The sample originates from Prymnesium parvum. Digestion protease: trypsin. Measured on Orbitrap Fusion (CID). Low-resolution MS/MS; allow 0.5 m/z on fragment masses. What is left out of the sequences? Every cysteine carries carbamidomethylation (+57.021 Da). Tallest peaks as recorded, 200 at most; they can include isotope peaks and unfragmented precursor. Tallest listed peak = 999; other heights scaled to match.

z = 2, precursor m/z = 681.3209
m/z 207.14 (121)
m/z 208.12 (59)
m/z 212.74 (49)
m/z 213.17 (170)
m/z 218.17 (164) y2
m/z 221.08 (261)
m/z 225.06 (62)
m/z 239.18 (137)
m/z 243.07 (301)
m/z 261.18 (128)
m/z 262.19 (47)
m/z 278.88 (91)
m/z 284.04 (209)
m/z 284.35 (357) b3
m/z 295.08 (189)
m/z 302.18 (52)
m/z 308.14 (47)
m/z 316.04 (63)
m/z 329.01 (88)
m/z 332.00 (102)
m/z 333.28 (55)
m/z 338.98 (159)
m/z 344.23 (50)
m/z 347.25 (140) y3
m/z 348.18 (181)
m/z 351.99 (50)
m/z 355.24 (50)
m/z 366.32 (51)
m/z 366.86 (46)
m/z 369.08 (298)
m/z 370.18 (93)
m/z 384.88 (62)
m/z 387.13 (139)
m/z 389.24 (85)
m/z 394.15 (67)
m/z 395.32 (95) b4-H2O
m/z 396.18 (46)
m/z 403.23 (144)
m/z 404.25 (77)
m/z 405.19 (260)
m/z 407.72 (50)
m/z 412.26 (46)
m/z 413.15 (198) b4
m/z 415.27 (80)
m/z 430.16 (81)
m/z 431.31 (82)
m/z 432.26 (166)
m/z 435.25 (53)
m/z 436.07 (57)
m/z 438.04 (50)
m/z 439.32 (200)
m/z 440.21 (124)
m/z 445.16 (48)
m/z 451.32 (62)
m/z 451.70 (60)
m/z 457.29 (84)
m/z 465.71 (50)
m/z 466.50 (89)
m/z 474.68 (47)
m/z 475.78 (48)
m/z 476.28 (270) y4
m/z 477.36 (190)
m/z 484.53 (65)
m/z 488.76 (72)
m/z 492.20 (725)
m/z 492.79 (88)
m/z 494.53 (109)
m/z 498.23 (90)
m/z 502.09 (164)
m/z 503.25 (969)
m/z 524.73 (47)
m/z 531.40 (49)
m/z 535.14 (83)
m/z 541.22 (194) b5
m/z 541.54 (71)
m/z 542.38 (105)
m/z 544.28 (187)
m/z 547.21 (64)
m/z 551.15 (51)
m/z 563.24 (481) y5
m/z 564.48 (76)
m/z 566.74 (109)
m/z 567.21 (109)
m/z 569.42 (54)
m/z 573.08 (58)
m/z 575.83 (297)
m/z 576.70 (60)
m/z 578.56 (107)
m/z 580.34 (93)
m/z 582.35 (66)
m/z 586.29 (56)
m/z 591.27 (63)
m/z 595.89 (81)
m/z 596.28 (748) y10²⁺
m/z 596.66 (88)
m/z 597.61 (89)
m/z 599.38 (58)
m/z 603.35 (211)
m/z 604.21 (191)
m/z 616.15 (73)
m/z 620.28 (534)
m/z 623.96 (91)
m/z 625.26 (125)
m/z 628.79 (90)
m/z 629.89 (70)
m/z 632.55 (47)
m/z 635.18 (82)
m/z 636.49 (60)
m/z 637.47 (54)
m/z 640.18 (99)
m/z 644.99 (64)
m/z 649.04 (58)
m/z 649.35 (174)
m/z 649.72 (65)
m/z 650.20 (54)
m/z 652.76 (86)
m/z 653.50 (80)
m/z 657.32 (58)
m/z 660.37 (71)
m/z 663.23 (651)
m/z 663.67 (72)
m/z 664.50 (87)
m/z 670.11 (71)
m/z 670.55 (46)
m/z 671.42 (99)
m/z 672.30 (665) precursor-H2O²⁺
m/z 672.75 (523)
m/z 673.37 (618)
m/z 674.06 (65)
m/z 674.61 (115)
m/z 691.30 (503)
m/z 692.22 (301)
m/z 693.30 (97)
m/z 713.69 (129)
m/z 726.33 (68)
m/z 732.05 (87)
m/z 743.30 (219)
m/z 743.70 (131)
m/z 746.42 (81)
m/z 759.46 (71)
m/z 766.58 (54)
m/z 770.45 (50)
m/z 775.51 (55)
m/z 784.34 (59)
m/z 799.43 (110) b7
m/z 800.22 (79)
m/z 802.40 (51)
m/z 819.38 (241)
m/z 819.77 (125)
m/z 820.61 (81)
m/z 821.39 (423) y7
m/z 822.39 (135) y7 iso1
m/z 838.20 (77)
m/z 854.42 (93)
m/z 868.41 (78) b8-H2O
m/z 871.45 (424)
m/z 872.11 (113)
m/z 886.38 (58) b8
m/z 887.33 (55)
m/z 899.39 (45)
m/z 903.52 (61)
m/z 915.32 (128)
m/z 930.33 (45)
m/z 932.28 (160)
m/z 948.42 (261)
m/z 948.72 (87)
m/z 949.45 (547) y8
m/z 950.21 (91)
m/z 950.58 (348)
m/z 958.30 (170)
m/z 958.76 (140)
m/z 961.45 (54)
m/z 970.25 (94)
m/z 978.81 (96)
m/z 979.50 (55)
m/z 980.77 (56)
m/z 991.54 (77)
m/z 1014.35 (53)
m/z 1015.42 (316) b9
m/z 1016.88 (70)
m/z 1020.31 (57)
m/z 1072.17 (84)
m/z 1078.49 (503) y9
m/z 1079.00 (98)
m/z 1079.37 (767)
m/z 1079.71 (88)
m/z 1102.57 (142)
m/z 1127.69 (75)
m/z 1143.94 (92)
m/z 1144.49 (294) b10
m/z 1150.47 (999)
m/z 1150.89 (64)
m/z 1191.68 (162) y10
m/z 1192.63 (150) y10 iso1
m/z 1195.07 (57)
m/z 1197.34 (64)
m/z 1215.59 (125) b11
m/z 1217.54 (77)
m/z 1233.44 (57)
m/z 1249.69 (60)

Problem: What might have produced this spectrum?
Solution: AVIEQEESEEAK
Probability correct: 99%

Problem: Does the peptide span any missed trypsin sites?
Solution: Zero.

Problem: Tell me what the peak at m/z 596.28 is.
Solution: Peak at m/z 596.28, assigned y10²⁺: the last 10 residues (IEQEESEEAK), charge 2+.